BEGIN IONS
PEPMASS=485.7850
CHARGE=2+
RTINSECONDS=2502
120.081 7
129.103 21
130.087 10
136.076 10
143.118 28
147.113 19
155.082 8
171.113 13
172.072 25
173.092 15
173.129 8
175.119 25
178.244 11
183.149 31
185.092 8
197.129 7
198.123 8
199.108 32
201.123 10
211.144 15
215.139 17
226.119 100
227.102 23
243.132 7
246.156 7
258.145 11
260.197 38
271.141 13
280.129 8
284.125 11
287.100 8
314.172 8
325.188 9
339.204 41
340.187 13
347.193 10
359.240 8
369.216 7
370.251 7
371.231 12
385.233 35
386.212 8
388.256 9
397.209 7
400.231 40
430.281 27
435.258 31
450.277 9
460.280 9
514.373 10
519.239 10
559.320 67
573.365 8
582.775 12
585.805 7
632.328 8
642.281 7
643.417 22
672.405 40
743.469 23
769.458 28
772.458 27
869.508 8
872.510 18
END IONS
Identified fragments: {"y1": 175.119, "y4": 514.373, "y5": 643.417, "y6": 772.458, "y7": 869.508, "y7²⁺": 435.258, "b2": 199.108, "a2": 171.113}
Rank 1: TPEEIIIR
Certainty: likely, 80%

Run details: Organism: Moorella thermoacetica ATCC 39073. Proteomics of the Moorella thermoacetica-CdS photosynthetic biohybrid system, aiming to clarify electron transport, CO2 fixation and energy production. Sample details: strain: ATCC 39073. Cleavage enzyme: trypsin. Instrument: Orbitrap Fusion Lumos; fragmentation: HCD.